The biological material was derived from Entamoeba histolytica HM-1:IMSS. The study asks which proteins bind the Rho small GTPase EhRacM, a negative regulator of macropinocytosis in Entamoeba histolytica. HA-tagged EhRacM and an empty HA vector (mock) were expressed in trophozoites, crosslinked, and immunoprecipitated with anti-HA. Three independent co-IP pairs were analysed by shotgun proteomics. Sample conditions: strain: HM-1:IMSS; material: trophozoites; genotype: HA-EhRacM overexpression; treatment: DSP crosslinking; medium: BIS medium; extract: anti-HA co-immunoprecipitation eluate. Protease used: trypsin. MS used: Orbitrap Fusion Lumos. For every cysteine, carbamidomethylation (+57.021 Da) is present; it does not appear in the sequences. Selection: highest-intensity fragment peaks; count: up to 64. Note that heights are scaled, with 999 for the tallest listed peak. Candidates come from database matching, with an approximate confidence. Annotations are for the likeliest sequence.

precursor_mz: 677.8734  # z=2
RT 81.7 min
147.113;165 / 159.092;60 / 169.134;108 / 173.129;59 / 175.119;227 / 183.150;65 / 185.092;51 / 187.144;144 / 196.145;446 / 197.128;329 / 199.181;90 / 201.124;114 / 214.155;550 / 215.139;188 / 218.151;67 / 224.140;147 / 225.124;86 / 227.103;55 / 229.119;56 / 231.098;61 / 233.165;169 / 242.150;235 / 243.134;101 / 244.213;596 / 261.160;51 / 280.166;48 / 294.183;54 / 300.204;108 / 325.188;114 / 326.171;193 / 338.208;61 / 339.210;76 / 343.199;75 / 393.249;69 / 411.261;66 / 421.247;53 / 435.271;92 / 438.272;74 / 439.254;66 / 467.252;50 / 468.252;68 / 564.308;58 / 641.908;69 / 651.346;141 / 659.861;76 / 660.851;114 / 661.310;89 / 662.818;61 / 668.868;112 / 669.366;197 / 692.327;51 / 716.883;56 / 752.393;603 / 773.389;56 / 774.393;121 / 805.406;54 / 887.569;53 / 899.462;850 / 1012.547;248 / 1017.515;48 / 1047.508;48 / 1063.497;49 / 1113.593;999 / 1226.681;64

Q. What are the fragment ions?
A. y1 at 175.119 | internal IT-CO at 187.144 | internal IT-H2O at 197.128 | a2 at 214.155 | internal IT at 215.139 | b2-H2O at 224.140 | b2-NH3 at 225.124 | internal LF-CO at 233.165 | b2 at 242.150 | internal EL at 243.134 | internal LF at 261.160 | b3-H2O at 325.188 | b3 at 343.199 | y3 at 435.271 | b4-H2O at 438.272 | b4-NH3 at 439.254 | y4 at 564.308 | y5 at 651.346 | parent-H2O^2 at 668.868 | y6 at 752.393 | y7 at 899.462 | y8 at 1012.547 | y9 at 1113.593 | y10 at 1226.681

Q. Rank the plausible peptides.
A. QITLFTSELFR (99%)

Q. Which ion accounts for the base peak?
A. m/z 1113.593 is y9: the last 9 residues (TLFTSELFR), charge 1+.